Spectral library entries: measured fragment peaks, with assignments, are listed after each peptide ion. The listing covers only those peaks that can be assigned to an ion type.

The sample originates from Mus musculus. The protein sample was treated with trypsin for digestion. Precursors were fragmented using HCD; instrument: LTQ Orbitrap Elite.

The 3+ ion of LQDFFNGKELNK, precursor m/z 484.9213
[
129.102; 41 = y1-H2O
147.113; 13 = y1
225.123; 20 = b2-NH3
242.150; 27 = b2
261.157; 6 = y2
401.722; 6 = y7 2+
466.252; 9 = y8-H2O 2+
475.258; 15 = y8 2+
479.245; 10 = precursor-NH3 3+
503.288; 7 = y4
548.792; 22 = y9 2+
597.801; 9 = y10-NH3 2+
606.307; 100 = y10 2+
661.331; 14 = y11-H2O 2+
661.825; 48 = y11-NH3 2+
670.337; 21 = y11 2+
688.396; 10 = y6
785.408; 7 = y7-NH3
802.430; 7 = y7
949.507; 8 = y8
]
Match probability: 0.99